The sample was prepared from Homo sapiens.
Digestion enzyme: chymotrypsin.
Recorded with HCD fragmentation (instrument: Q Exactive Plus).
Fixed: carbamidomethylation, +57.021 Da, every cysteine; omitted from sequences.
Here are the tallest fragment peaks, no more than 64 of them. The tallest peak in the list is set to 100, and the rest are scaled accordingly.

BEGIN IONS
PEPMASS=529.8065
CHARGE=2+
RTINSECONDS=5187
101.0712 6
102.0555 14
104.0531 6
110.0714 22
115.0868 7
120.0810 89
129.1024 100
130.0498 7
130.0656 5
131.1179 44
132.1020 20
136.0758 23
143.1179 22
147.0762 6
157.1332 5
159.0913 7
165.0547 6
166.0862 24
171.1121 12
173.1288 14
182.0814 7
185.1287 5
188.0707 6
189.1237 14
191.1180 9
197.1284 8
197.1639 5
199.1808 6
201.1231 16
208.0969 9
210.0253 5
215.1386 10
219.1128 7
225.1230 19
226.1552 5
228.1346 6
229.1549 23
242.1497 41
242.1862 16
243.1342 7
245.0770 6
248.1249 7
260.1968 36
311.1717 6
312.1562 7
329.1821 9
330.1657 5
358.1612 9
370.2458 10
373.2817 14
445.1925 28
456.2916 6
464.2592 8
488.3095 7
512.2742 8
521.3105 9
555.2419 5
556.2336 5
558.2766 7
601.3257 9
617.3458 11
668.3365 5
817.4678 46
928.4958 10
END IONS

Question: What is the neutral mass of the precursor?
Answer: The neutral mass is 1057.598 Da, from (m/z − 1.00728) × 2.

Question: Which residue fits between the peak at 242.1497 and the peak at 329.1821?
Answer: The interval measures 87.0324 and matches serine (S), residue mass 87.0320.

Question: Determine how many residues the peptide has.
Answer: It contains 9 residues.

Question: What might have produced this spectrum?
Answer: LQSIEDIKL (confidence 0.99)

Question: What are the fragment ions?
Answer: [(132.1020, "y1"), (260.1968, "y2"), (373.2817, "y3"), (488.3095, "y4"), (617.3458, "y5"), (817.4678, "y7"), (242.1497, "b2"), (329.1821, "b3"), (464.2592, "b8++"), (242.1862, "y2-H2O"), (928.4958, "y8-NH3"), (225.1230, "b2-NH3"), (311.1717, "b3-H2O"), (312.1562, "b3-NH3"), (330.1657, "int SIE"), (358.1612, "int IED"), (445.1925, "int SIED"), (101.0712, "Q immonium"), (102.0555, "E immonium")]

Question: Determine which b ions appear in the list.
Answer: b2, b3 and b8.